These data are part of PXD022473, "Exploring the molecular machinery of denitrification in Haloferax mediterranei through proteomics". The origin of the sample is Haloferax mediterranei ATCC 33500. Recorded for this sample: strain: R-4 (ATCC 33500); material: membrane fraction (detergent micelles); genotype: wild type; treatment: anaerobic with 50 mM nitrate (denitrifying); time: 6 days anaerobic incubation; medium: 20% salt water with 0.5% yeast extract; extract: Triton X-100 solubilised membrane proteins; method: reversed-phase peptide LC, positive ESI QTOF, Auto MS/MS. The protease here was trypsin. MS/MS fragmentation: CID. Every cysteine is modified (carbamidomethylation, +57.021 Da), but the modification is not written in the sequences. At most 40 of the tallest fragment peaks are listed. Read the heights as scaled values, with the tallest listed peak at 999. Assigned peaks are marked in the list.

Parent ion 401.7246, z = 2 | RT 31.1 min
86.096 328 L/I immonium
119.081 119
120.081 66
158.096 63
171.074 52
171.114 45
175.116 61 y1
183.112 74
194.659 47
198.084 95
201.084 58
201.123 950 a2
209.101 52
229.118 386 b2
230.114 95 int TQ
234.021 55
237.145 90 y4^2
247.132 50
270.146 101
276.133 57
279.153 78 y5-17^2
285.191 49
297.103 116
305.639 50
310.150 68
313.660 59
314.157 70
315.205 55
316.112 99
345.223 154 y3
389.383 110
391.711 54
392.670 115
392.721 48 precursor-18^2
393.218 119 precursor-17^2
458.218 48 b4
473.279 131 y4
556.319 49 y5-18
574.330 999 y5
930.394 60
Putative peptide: DITQGLR
Confidence: 95%
Runners-up: n/a
Modifications: none | Formula: C33H59N11O12 | Matched intensity: 66% | Bonds covered: 4 of 6 | Observed mass: 801.435 Da | Order not fixed by the main ion series: D1-I2, G5-L6